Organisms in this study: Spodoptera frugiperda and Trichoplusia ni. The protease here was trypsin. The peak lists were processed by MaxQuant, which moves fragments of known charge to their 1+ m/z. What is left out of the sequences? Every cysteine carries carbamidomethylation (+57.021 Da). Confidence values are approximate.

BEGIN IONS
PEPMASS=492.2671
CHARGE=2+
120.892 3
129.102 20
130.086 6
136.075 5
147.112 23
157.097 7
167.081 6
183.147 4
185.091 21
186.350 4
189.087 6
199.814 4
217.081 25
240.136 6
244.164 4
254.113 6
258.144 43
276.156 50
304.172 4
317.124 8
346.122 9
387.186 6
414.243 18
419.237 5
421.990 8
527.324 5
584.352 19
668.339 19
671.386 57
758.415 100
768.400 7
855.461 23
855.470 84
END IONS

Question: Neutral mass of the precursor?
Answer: By the relation M = (m/z − 1.00728) × 2, M is 982.520 Da.

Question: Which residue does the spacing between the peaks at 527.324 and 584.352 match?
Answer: The match is glycine (G): gap 57.028, residue mass 57.021.

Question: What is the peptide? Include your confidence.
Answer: GAPSSGLAAPR, 0.99

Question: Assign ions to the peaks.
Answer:
* 758.415 = y8+
* 855.470 = y9+
* 671.386 = y7+
* 258.144 = int. SGL
* 185.091 = int. PS
* 584.352 = y6+
* 414.243 = y4+
* 157.097 = int. PS-CO
* 240.136 = int. AAP
* 167.081 = int. PS-H2O
* 527.324 = y5+
* 419.237 = y9-H2O++

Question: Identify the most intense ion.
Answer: Ion y8+ is the peak at m/z 758.415: the last 8 residues (SSGLAAPR), charge 1+.

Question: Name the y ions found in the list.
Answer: y4, y5, y6, y7, y8 and y9.

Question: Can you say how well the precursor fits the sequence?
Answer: Calculation gives m/z 492.2671, hence an error of +0.1 ppm.

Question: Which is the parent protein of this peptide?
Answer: Mediator of RNA polymerase II transcription subunit 12 isoform X1 (LOC118262500, A0A9R0DTY0, Spodoptera frugiperda), residues 1062 to 1072 (shared; other genes: 2).